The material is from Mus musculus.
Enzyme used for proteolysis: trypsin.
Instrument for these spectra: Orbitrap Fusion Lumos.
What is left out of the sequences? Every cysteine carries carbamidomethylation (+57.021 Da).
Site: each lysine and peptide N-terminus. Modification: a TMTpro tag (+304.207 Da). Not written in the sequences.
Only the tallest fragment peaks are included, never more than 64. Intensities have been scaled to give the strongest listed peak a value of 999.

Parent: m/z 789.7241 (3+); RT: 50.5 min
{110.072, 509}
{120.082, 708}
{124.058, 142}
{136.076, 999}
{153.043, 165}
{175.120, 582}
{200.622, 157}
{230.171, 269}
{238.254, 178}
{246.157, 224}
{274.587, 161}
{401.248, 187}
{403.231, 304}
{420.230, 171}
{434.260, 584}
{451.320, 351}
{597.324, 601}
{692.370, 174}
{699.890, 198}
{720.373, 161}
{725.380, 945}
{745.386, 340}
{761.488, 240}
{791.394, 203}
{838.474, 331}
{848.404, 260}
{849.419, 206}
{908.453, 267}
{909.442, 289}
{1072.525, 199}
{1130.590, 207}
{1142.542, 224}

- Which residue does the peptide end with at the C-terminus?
  R = arginine.

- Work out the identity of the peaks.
  175.120  y1 +R
403.231  y3 +LD
745.386  y6 +LND
908.453  y7 +Y
1142.542  y9 +AY
434.260  b1 +E
597.324  b2 +Y
725.380  b3 +Q
838.474  b4 +L
136.076  Imm-Y

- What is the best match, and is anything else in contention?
  - EYQLNDSAAYYLNDLDR | 0.99